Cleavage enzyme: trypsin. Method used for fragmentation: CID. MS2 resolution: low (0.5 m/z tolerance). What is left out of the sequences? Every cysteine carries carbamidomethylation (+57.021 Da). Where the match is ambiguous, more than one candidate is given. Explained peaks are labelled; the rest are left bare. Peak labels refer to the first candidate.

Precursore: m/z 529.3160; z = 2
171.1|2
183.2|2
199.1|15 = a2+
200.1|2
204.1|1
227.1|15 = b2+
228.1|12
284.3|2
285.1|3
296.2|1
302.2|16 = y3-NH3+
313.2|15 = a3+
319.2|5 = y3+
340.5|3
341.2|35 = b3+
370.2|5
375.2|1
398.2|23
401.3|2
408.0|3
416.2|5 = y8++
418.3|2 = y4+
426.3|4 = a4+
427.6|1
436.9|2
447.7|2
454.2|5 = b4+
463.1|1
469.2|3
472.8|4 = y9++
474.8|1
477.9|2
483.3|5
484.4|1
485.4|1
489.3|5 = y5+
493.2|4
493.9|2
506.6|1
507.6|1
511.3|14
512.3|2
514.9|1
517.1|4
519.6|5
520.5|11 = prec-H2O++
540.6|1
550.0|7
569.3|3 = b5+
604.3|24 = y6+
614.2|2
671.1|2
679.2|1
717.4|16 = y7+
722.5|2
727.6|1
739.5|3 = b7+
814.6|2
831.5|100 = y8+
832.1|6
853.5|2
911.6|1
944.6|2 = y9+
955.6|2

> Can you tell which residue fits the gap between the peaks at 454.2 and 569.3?
The residue mass of aspartate (D) is 115.0, which matches the gap of 115.1.

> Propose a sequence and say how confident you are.
  LINIDAVTAK (99%)

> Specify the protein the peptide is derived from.
Melibiose/raffinose/stachyose-binding protein MelE (melE, O34335), residues 241 to 250.

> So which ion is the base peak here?
m/z: 831.5 | Ion: y8+ | Description: the last 8 residues (NIDAVTAK), charge 1+

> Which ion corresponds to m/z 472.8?
The peak at m/z 472.8 belongs to y9++, i.e. the last 9 residues (INIDAVTAK), charge 2+.

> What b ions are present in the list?
b2, b3, b4, b5 and b7.